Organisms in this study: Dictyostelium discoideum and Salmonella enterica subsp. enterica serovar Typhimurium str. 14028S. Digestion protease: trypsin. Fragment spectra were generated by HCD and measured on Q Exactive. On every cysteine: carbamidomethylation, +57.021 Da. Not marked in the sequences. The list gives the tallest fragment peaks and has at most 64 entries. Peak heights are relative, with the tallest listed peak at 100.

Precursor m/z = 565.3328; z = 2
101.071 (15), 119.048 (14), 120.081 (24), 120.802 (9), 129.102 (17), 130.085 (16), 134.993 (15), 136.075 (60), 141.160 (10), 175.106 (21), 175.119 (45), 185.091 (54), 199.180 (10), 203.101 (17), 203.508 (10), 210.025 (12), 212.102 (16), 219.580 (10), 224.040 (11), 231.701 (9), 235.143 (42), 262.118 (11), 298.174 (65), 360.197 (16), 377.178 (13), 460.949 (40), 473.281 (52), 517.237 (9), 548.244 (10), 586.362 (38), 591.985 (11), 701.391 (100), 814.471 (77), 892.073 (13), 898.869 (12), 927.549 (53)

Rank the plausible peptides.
{"TTLLDILANR": "confident"}

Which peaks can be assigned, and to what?
a2: 175.106
y1: 175.119
b2-H2O: 185.091
b2: 203.101
b3-H2O: 298.174
y3: 360.197
y4: 473.281
y5: 586.362
y6: 701.391
y7: 814.471
y8: 927.549

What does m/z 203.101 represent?
That peak, m/z 203.101, is b2: the first 2 residues (TT), charge 1+.